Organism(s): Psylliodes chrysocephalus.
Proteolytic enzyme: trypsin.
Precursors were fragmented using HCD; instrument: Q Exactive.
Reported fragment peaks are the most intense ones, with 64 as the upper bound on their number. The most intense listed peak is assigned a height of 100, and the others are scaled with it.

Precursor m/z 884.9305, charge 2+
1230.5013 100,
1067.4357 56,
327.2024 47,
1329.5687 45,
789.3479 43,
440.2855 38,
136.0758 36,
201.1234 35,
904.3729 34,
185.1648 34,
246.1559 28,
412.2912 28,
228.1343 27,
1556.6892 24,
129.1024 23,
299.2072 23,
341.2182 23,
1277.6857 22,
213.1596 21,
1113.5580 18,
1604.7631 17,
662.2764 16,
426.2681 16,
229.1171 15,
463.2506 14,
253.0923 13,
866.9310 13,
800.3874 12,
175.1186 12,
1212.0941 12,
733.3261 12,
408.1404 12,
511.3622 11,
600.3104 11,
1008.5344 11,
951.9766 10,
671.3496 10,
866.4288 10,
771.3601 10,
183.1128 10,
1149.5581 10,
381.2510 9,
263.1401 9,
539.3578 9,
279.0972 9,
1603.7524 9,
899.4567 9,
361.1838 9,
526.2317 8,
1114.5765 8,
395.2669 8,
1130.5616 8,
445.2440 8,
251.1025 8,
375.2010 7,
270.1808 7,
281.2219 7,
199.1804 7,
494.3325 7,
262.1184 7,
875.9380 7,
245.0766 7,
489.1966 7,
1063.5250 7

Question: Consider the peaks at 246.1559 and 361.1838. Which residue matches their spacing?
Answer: Observed difference: 115.0279. Matching residue: aspartate (D). Residue mass: 115.0269.

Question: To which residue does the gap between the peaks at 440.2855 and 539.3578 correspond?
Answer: It works out to 99.0723, which fits valine (V) (residue mass 99.0684).

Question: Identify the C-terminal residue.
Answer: Arginine, symbol R.

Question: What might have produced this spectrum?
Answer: LVGGLVYYDGQQDDAR (prob. 0.99)

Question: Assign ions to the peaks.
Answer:
ion	m/z
immonium Y	136.08
y1	175.12
a2	185.16
b2	213.16
GGL internal	228.13
y2	246.16
YD-28 internal	251.10
VY internal	263.14
b3	270.18
YD internal	279.10
a4	299.21
b4	327.20
y3	361.18
a5	412.29
b5	440.29
a6	511.36
b6	539.36
y7	789.35
y8	904.37
y9	1067.44
y10	1230.50
y11	1329.57
y14	1556.69